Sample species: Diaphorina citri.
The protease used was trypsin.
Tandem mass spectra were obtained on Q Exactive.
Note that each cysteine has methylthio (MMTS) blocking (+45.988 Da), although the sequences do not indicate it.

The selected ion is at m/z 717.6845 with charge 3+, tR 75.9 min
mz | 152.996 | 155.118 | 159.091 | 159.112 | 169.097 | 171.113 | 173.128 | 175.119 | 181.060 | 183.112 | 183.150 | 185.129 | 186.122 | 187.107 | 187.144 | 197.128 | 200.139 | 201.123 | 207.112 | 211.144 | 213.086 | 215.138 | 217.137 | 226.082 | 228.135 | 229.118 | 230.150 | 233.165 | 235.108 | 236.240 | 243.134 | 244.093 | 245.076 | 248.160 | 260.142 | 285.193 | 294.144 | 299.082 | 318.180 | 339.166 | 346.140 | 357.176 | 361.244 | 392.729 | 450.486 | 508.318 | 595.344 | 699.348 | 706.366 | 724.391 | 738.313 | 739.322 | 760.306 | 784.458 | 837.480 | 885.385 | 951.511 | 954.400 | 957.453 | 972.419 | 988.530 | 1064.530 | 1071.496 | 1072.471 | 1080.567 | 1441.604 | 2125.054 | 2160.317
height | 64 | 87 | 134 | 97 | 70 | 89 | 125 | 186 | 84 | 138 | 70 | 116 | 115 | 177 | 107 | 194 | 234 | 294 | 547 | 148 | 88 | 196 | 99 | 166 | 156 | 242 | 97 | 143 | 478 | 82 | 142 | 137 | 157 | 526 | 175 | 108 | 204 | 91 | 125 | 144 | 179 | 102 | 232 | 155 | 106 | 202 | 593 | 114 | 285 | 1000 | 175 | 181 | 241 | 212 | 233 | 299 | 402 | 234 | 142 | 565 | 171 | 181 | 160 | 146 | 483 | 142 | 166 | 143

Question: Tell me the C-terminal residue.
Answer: K, that is, lysine.

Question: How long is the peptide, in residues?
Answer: 18 residues in total.

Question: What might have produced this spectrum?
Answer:
1. YAMKDEFSVENLESFLTK, confident, 99%

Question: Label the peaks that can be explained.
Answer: y6 724.391, y5 595.344, b8 972.419, a2 207.112, y2 248.160, y9 1080.567, b2 235.108, y8 951.511, b7 885.385, int VE-28 201.123, y6-18 706.366, int VE 229.118, b8-18 954.400, int NL-28 200.139, y7 837.480, y3 361.244, y4 508.318, int LT 215.138, int LT-18 197.128, int SV 187.107, int MK 260.142, b6 738.313, int EN-18 226.082, b9 1071.496, int DE 245.076, int NL 228.135, int ENL-18 339.166, int LE 243.134, int EN 244.093, int LT-28 187.144, int ENL 357.176, int SV-28 159.112, y2-18 230.150, int SV-18 169.097

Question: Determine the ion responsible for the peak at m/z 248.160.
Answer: The ion y2 accounts for m/z 248.160: the last 2 residues (TK), charge 1+.

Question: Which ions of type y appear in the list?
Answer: y2, y3, y4, y5, y6, y7, y8 and y9.